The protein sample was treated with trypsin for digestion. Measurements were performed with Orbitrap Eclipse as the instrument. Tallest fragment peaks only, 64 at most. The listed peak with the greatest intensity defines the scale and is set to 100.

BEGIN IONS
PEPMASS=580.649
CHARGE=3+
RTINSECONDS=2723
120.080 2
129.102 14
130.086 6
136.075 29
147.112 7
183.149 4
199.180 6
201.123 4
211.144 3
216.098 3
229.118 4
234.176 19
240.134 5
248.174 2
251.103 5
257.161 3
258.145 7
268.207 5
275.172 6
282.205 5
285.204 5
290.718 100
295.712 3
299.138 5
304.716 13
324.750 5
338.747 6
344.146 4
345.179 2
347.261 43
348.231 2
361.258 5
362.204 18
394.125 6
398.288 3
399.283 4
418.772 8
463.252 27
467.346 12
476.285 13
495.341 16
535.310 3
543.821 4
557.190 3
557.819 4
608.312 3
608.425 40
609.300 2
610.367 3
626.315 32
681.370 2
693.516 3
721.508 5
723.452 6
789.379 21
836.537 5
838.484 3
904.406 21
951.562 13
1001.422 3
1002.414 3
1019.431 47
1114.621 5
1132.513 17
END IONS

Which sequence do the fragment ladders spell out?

The precursor has m/z 580.649 and charge 3+, which gives a neutral mass of 1738.925 Da.

y series from the C-terminal end, starting value H2O + H+ (19.018):
y1 147.112: +128.094 = K
y2 275.172: +128.060 = Q
y3 362.204: +87.032 = S
y4 463.252: +101.048 = T
y5 626.315: +163.063 = Y
y6 789.379: +163.064 = Y
y7 904.406: +115.027 = D
y8 1019.431: +115.025 = D
y9 1132.513: +113.082 = L/I
Between the last y ion and the whole peptide (MH+): 607.42 = a gap (residues unknown)

The b ladder begins at 1.007 (a proton) and is read from the N-terminus:
b2 285.204: +284.197 = tentatively K + R, order unknown
b4 495.341: +210.137 = tentatively L/I + P, order unknown
b5 608.425: +113.084 = L/I
b6 721.508: +113.083 = L/I
b7 836.537: +115.029 = D
b8 951.562: +115.025 = D
b9 1114.621: +163.059 = Y

So far the sequence reads [284.197][210.137]LLDDYYTSQK, with masses in place of the unread parts. Read L as L or I.

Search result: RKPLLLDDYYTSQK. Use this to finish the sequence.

284.197 = RK (calculated 284.196)
210.137 = PL (calculated 210.137)
Whole peptide: calculated 1738.925 Da, measured 1738.925.

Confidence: confident
What each peak is:
mz,ion
129.102,y1-H2O+
130.086,y1-NH3+
136.075,immonium Y
147.112,y1+
183.149,internal-PL-CO
201.123,internal-LD-CO
211.144,internal-PL
216.098,internal-SQ
229.118,internal-LD
248.174,b4++
257.161,y2-H2O+
258.145,y2-NH3+
275.172,y2+
285.204,b2+
295.712,b5-H2O++
304.716,b5++
344.146,internal-LDD
345.179,y3-NH3+
361.258,b6++
362.204,y3+
394.125,internal-DDY
418.772,b7++
463.252,y4+
467.346,a4+
476.285,b8++
495.341,b4+
557.190,internal-DDYY
557.819,b9++
608.425,b5+
626.315,y5+
693.516,a6+
721.508,b6+
789.379,y6+
836.537,b7+
904.406,y7+
951.562,b8+
1001.422,y8-H2O+
1002.414,y8-NH3+
1019.431,y8+
1114.621,b9+
1132.513,y9+